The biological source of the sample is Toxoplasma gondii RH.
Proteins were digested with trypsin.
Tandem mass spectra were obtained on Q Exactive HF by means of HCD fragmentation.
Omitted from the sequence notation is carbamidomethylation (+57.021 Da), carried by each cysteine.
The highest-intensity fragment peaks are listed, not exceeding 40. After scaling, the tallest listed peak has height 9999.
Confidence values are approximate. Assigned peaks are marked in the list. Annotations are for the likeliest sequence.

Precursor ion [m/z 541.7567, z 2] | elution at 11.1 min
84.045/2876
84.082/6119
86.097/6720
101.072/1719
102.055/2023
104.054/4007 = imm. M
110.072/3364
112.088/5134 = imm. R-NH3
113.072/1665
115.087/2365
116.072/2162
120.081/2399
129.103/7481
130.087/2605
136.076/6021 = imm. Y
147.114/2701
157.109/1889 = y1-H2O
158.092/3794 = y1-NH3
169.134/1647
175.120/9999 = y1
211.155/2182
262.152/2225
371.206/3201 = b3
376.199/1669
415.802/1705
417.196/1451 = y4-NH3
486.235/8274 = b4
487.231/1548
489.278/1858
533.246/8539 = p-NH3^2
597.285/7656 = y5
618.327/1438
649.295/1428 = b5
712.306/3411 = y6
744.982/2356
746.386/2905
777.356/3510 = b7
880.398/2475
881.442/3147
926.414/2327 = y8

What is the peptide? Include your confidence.
RVDDYAGMR, 99%

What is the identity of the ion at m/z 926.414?
Ion y8 is the peak at m/z 926.414: the last 8 residues (VDDYAGMR), charge 1+.

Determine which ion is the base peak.
Peak at m/z 175.120, assigned y1: the last residue (R), charge 1+.